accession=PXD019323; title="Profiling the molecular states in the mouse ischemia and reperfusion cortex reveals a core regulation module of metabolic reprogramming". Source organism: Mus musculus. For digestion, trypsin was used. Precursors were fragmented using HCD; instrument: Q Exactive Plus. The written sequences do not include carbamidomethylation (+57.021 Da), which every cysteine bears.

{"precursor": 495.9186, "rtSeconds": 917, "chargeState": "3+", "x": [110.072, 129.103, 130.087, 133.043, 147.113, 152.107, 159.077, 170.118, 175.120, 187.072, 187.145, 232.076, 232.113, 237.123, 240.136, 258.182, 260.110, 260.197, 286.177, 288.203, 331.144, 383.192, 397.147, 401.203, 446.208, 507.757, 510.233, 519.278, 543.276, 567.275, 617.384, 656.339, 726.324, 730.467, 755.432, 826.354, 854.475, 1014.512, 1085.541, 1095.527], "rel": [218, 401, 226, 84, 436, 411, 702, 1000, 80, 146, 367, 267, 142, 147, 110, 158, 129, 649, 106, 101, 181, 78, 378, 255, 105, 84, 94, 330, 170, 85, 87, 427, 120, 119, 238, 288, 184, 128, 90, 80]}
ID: DAK[hydroxyisobutyryl]ACVVHGSDLK
How sure: 0.90
Mods: hydroxyisobutyrylation on K3
Formula: C62H104N18O22S
Calculated mass: 1484.7293 Da
Precursor error: +3.1 ppm
Intensity explained: 62%
Cleavages seen: 8 of 12
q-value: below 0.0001
Source protein: Sodium/potassium-transporting ATPase subunit alpha-1 (Atp1a1, Q8VDN2)
Position in protein: 659-671
Precursor neutral mass: 1484.734 Da
Peak labels: 147.113 = y1+, 260.197 = y2+, 519.278 = y5+, 656.339 = y6+, 854.475 = y8+, 1014.512 = y9+, 507.757 = y9++, 1085.541 = y10+, 543.276 = y10++, 187.072 = b2+, 401.203 = b3+, 129.103 = y1-H2O+, 130.087 = y1-NH3+, 383.192 = b3-H2O+, 159.077 = a2+, 232.076 = internal AC, 258.182 = internal AK[hydroxyisobutyryl]-CO, 286.177 = internal AK[hydroxyisobutyryl], 331.144 = internal ACV, 397.147 = internal HGSD, 446.208 = internal K[hydroxyisobutyryl]AC, 110.072 = imm(H), 133.043 = imm(C(cam))